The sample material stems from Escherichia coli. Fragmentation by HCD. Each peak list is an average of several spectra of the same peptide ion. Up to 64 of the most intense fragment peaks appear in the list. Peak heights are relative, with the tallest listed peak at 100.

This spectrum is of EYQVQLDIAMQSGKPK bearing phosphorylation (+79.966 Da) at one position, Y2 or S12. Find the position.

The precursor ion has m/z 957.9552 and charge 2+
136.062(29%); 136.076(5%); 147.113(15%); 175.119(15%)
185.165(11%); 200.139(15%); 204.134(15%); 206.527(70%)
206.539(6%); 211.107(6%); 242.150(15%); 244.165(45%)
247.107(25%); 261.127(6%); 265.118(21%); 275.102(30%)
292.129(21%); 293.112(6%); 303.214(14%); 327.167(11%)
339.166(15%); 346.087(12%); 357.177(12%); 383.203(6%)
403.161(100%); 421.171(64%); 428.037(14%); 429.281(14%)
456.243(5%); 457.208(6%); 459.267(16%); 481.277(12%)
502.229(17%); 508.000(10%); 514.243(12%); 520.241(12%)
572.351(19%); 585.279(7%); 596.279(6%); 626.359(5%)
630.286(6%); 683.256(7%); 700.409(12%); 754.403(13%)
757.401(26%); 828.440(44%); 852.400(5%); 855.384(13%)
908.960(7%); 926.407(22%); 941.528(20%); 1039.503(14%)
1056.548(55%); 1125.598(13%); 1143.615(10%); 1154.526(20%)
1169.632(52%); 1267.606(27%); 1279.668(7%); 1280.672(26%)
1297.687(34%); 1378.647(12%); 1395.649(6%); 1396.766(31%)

Modification at S12 explains b3+ at 421.171, y8+ at 926.407 and y11+ at 1267.606; modification at Y2 does not. So it is S12: EYQVQLDIAMQS[Phospho]GKPK.

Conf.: 99%
Ions assigned: Imm-Y at 136.076, y1+ at 147.113, internal-QL at 242.150, y2+ at 244.165, a2+ at 265.118, b2-H2O+ at 275.102, internal-YQ at 292.129, b2+ at 293.112, internal-QLD at 357.177, b3-H2O+ at 403.161, b3+ at 421.171, y4+ at 429.281, internal-VQLD at 456.243, b4-H2O+ at 502.229, b4+ at 520.241, y5+ at 596.279, y6-H3PO4+ at 626.359, b5-H2O+ at 630.286, y7-H3PO4+ at 757.401, y8-H3PO4+ at 828.440, y7+ at 855.384, precursor-H3PO4++ at 908.960, y8+ at 926.407, y9-H3PO4+ at 941.528, y9+ at 1039.503, y10-H3PO4+ at 1056.548, y10+ at 1154.526, y11-H3PO4+ at 1169.632, y11+ at 1267.606, y12-H3PO4+ at 1297.687, y12-NH3+ at 1378.647, y12+ at 1395.649, y13-H3PO4+ at 1396.766